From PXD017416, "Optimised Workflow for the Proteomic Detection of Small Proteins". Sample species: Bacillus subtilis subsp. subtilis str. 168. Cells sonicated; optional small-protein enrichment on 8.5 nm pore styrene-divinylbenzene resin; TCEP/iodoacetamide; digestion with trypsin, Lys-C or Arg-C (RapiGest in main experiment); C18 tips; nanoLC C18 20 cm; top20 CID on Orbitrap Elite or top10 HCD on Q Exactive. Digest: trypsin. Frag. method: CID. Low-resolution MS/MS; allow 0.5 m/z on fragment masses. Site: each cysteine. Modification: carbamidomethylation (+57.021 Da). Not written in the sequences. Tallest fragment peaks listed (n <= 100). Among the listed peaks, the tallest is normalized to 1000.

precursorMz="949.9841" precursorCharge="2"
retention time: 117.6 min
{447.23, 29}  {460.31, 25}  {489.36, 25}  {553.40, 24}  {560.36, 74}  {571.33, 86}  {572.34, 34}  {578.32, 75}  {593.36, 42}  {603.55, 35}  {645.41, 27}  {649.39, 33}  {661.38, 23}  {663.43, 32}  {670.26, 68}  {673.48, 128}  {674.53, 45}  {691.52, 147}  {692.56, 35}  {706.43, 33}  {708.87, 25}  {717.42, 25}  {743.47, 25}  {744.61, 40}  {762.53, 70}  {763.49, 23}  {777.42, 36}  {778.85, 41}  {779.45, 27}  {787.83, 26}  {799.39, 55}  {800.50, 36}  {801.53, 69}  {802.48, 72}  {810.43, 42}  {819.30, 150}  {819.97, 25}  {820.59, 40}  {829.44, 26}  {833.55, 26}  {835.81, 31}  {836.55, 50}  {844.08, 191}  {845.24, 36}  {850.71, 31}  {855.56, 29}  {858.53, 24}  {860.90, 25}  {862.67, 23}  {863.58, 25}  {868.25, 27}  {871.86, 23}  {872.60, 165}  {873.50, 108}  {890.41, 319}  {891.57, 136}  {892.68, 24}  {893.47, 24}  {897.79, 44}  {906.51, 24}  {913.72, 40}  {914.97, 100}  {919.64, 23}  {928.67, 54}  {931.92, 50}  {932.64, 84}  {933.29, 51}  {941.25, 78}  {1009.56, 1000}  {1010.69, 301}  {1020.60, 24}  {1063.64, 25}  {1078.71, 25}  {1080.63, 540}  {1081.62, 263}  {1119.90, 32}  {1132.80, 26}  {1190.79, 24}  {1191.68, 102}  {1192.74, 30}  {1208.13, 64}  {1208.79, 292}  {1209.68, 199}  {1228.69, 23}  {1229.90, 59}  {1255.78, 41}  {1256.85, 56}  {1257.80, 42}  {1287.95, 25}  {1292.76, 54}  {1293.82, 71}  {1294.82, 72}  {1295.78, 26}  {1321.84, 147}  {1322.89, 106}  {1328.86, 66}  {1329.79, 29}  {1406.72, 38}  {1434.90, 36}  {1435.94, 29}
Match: TYAELLQAPLEVCYTK 0.99
Chemical formula: C86H135N19O27S | Theoretical neutral mass: 1897.9496 Da | Precursor mass error: +2.2 ppm | Explained intensity: 64% | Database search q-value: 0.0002 | Taxon: Bacillus subtilis | Observed mass: 1897.954 Da
Explained peaks:
  1009.56 y_8
  1080.63 y_9
  890.41 b_8
  1010.69 y_8 13C
  1208.79 y_10
  1081.62 y_9 13C
  1209.68 y_10 13C
  872.60 b_8-H2O
  819.30 b_7
  691.52 b_6
  1321.84 y_11
  891.57 b_8 13C
  673.48 b_6-H2O
  1322.89 y_11 13C
  1191.68 y_10-NH3
  571.33 y_4
  578.32 b_5
  560.36 b_5-H2O
  802.48 b_7-NH3
  801.53 b_7-H2O
  670.26 y_5
  1328.86 b_12
  799.39 y_6
  674.53 b_6-H2O 13C
  1434.90 y_12
  800.50 y_6 13C
  692.56 b_6 13C
  572.34 y_4 13C
  663.43 a_6
  1192.74 y_10-NH3 13C
  447.23 b_4-H2O
  1329.79 b_12 13C
  1435.94 y_12 13C